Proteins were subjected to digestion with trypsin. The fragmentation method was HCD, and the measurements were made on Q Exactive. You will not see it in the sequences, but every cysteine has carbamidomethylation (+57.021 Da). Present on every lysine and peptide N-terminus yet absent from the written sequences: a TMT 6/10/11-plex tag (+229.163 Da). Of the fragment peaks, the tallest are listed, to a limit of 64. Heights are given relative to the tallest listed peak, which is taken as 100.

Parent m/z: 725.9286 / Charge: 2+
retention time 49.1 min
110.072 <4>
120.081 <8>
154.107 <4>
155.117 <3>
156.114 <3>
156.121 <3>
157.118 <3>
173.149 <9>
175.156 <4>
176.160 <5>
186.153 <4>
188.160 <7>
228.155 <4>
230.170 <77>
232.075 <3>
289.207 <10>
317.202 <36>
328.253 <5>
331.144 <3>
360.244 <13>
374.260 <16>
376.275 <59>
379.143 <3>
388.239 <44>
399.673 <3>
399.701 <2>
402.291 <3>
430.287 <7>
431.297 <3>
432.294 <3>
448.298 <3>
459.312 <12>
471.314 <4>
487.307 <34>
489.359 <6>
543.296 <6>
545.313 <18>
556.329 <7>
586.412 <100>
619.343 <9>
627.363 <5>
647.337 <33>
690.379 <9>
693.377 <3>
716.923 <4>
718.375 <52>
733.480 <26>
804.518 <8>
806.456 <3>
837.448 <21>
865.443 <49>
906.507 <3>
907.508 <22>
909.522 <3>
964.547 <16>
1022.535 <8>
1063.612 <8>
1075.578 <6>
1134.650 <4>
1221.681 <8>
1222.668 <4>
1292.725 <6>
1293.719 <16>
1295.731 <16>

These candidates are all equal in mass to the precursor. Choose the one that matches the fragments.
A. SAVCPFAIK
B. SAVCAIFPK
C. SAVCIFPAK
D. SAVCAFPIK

Option D. Matches (b and y ions) = 11 for A, 12 for B, 11 for C and 15 for D.

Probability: 0.99
Matched peaks: 376.275 y1, 489.359 y2, 586.412 y3, 733.480 y4, 804.518 y5, 964.547 y6, 1063.612 y7, 1134.650 y8, 317.202 b1, 388.239 b2, 487.307 b3, 647.337 b4, 718.375 b5, 865.443 b6, 1075.578 b8, 289.207 a1, 360.244 a2, 459.312 a3, 619.343 a4, 690.379 a5, 837.448 a6, 716.923 parent-H2O²⁺, 232.075 internal CA, 331.144 internal AVC, 379.143 internal CAF, 120.081 F immonium, 230.170 tag ion